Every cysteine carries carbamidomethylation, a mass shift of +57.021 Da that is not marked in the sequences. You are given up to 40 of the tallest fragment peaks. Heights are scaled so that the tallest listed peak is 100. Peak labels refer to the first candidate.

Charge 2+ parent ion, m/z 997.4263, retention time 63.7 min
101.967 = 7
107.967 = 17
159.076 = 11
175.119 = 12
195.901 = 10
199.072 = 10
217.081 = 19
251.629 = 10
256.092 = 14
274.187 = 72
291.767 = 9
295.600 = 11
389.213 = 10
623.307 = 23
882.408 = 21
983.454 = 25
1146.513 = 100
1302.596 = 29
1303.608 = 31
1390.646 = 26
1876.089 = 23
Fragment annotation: 175.119 [y1]; 274.187 [y2]; 389.213 [y3]; 623.307 [y5]; 882.408 [y7]; 983.454 [y8]; 1146.513 [y9]; 1302.596 [y11]; 256.092 [b3-H2O]; 159.076 [a2]; 199.072 [int SE-H2O]; 217.081 [int SE]; 1303.608 [y11 isotope]
Proposed peptides: {"DASESDSGVYTCVAYDVR": "90%"}
Chemical formula: C82H124N22O34S; Theoretical neutral mass: 1992.8371 Da; Mass error: +0.5 ppm; Share of listed intensity explained: 77%; Bond coverage: 8 of 17; Protein match: Terribly reduced optic lobes, isoform BD (trol, A0ACD4DAU3); Organism: Drosophila melanogaster; Observed mass: 1992.838 Da; Stretches of unproven order: D1-S7, G8-V9, C12-V13, A14-Y15

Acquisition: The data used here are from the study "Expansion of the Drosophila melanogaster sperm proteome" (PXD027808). Organism of origin: Drosophila melanogaster. Sample details: strain: w1118; material: sperm from seminal vesicles; time: 7 days old; medium: cornmeal medium. Proteins were cut into peptides with trypsin. MS used: Q Exactive.